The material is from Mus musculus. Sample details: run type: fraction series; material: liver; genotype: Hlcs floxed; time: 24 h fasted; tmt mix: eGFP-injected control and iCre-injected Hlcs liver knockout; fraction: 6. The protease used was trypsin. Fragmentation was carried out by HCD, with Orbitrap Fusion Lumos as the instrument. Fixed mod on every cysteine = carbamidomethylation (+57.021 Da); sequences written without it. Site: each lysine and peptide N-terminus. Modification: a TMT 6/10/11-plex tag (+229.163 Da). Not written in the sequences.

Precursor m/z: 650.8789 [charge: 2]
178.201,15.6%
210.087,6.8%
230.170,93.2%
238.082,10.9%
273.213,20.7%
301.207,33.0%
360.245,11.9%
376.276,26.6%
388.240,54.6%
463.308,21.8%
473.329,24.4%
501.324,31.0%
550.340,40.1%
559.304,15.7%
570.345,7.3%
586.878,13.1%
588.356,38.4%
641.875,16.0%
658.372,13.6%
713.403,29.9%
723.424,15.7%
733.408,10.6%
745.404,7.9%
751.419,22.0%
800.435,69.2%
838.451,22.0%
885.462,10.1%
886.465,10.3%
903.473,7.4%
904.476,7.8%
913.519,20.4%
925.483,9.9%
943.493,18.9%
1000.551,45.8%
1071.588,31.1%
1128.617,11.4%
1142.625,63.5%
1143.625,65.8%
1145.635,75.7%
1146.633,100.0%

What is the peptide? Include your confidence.
1. ASISYSSK	high, 99%

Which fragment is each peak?
376.276 = y1, 463.308 = y2, 550.340 = y3, 713.403 = y4, 800.435 = y5, 913.519 = y6, 1000.551 = y7, 301.207 = b1, 388.240 = b2, 501.324 = b3, 588.356 = b4, 751.419 = b5, 838.451 = b6, 925.483 = b7, 570.345 = b4-18, 733.408 = b5-18, 273.213 = a1, 360.245 = a2, 473.329 = a3, 723.424 = a5, 641.875 = prec-18^2+, 230.170 = whole tag
Further peaks fit a co-eluting peptide: GQGSVSASITEGQQNEQ, 3+, precursor 650.32. Ions: 559.304 = b4, 658.372 = b5, 745.404 = b6, 903.473 = b8